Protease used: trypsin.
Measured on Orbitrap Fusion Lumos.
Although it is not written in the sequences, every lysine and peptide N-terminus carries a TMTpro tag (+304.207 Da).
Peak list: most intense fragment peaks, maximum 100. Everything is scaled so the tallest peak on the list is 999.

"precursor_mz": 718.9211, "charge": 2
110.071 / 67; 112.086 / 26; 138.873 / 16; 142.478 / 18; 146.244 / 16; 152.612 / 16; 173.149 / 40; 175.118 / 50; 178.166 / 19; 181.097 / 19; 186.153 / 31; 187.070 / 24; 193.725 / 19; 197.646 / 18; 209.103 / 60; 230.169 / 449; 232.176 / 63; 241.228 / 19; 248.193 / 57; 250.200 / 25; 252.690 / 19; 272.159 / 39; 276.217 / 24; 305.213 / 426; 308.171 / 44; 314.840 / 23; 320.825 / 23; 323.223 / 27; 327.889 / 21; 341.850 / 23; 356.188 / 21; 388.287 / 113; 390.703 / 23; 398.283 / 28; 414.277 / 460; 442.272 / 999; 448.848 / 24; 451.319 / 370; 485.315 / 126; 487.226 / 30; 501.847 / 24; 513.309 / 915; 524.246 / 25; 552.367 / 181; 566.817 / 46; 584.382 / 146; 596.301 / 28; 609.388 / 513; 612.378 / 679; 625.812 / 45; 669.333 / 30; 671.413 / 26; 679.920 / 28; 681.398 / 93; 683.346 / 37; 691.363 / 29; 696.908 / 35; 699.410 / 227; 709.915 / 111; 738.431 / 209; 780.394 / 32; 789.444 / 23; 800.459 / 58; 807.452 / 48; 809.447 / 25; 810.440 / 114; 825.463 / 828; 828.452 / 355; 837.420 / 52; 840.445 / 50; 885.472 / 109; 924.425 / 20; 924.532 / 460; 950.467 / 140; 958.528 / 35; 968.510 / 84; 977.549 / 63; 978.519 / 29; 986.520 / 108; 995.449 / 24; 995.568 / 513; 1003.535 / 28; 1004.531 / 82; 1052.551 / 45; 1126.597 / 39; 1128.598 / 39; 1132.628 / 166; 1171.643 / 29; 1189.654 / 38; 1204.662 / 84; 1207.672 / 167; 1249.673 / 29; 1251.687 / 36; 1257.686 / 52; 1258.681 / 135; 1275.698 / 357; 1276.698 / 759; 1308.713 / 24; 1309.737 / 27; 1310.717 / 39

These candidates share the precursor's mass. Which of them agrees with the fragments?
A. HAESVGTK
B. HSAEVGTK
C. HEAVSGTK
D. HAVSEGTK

D fits best. How many b and y ions match? 10 for A, 8 for B, 8 for C and 14 for D.

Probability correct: 99%
Fragment matches: 110.07 -> imm(H) | 187.07 -> internal-EG | 305.21 -> intact tag | 414.28 -> a1 | 442.27 -> b1 | 451.32 -> y1 | 485.32 -> a2 | 513.31 -> b2 | 552.37 -> y2 | 584.38 -> a3 | 609.39 -> y3 | 612.38 -> b3 | 671.41 -> a4 | 681.40 -> b4-H2O | 699.41 -> b4 | 709.92 -> p-H2O^2 | 738.43 -> y4 | 800.46 -> a5 | 807.45 -> y5-H2O | 810.44 -> b5-H2O | 825.46 -> y5 | 828.45 -> b5 | 885.47 -> b6 | 924.53 -> y6 | 958.53 -> a7 | 968.51 -> b7-H2O | 977.55 -> y7-H2O | 986.52 -> b7 | 995.57 -> y7